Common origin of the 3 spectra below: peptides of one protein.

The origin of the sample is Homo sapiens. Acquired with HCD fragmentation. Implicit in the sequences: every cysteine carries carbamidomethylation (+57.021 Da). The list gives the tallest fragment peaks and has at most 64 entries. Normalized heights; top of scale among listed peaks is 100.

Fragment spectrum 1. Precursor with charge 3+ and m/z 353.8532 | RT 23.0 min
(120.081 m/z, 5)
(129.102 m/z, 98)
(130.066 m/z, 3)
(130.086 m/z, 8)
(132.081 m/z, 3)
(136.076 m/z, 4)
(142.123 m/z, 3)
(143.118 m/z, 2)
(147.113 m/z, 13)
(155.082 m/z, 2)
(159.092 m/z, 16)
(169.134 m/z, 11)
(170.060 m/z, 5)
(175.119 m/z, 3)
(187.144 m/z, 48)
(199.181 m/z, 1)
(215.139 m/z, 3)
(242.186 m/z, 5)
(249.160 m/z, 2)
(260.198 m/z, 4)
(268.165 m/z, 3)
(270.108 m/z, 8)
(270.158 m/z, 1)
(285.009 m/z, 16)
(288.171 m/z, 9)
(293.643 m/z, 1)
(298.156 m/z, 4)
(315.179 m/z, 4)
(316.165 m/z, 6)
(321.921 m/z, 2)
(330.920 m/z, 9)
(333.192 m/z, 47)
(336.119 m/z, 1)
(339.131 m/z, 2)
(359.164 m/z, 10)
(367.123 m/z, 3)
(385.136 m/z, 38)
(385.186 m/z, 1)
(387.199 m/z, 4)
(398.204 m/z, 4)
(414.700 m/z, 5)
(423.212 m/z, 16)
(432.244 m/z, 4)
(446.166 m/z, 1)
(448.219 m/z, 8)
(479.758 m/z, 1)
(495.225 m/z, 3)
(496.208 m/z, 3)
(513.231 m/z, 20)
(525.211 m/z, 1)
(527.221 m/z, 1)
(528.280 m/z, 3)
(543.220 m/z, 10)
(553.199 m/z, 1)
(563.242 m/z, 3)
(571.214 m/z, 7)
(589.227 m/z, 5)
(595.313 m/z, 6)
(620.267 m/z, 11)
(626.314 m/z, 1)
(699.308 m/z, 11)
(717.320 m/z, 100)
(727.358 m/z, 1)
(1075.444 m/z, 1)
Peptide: TIKPGDDWK
Chance of being right: 0.99
Identified fragments:
129.102,y1-H2O
130.086,y1-NH3
147.113,y1
155.082,int(PG)
159.092,W immonium
187.144,a2
215.139,b2
242.186,int(IK)
249.160,b5^2
270.108,int(PGD)
298.156,b6-NH3^2
315.179,y2-H2O
316.165,y2-NH3
333.192,y2
359.164,y6^2
385.136,int(PGDD)
398.204,int(KPGD)
414.700,y7-NH3^2
423.212,y7^2
448.219,y3
479.758,y8^2
563.242,y4
571.214,int(PGDDW)
595.313,b6-NH3
620.267,y5
699.308,y6-H2O
717.320,y6
727.358,b7

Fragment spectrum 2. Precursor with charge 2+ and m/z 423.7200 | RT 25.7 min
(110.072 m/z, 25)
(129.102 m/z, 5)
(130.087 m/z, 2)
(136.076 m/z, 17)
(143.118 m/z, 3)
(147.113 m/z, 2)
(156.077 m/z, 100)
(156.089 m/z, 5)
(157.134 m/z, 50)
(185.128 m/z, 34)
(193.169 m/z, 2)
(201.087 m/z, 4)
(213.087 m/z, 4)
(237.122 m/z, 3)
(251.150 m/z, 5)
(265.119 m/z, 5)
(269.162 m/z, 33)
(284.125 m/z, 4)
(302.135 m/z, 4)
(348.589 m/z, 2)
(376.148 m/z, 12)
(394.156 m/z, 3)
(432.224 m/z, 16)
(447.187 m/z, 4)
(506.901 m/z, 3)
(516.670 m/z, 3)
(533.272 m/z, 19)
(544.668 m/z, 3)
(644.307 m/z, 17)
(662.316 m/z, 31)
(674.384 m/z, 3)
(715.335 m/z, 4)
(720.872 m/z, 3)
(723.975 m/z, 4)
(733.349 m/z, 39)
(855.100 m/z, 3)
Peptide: LAETYLH
Chance of being right: 0.99
Identified fragments:
110.072,H immonium
136.076,Y immonium
156.077,y1
157.134,a2
185.128,b2
201.087,int(AE)
237.122,int(TY-CO)
251.150,y2-H2O
265.119,int(TY)
269.162,y2
284.125,int(AET-H2O)
302.135,int(AET)
432.224,y3
533.272,y4
644.307,y5-H2O
662.316,y5
715.335,y6-H2O
733.349,y6

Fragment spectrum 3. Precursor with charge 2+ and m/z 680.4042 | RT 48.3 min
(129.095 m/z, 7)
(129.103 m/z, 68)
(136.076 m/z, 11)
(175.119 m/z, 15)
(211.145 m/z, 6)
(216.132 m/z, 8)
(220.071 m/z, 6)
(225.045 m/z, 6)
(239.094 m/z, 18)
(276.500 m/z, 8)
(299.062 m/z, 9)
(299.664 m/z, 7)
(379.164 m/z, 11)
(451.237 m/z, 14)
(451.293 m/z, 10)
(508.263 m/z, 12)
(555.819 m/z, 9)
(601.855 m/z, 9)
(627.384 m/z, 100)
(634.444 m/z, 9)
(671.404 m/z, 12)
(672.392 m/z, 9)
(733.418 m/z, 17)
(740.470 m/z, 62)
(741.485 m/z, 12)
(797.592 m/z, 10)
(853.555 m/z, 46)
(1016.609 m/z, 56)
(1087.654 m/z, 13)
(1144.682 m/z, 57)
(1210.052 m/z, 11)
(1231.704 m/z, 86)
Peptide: KSGAYLIPLLER
Chance of being right: 0.99
Identified fragments:
136.076,Y immonium
175.119,y1
211.145,int(IP)
216.132,b2
379.164,int(SGAY)
627.384,y5
671.404,precursor-H2O^2
733.418,b7
740.470,y6
853.555,y7
1016.609,y8
1087.654,y9
1144.682,y10
1231.704,y11

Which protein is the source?
Probable ATP-dependent RNA helicase DDX6 (DDX6, P26196).

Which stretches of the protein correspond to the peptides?
TIKPGDDWK (65-73), KSGAYLIPLLER (146-157), LAETYLH (414-420).

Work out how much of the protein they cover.
Coverage by residue: 28 of 483 (6%).